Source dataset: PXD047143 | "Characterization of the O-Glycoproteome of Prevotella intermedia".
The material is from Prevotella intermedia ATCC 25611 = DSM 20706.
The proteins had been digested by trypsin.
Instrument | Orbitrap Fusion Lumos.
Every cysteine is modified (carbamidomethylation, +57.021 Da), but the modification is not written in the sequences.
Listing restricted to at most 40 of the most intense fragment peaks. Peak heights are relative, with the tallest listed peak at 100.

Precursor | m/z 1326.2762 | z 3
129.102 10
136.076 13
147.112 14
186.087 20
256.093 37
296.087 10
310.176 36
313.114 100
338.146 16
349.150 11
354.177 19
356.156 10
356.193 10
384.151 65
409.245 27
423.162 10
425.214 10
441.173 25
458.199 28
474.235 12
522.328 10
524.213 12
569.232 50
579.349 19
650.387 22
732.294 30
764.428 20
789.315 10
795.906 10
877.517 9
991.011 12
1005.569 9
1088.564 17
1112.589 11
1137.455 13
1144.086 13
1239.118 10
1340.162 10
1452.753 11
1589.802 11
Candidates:
* [Delta:H(2)C(2)]-NDGAGQYGYNAYSNGDQPVYNIHNSM[Oxidation]VQLNAGIVYK [probable, 90%]
PTMs: an acetaldehyde adduct on the N-terminus and oxidation on M26 | Monoisotopic mass: 3975.8122 Da | Mass error: -1.4 ppm | Bonds covered: 20 of 35 | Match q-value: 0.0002 | Neutral mass: 3975.807 Da
Peak labels: y1-18 129.10; immonium Y 136.08; y1 147.11; internal-GQ 186.09; b2 256.09; b3-17 296.09; y2 310.18; b3 313.11; internal-GQY 349.15; a4 356.16; internal-QLN 356.19; b4 384.15; y3 409.25; b5-18 423.16; b5 441.17; internal-PVYN 474.24; y4 522.33; b6 569.23; y5 579.35; y6 650.39; b7 732.29; y7 764.43; b8 789.32; y8 877.52; y9 1005.57; y19(2+) 1088.56; b11 1137.46; y20-17(2+) 1144.09; y13 1452.75; y14 1589.80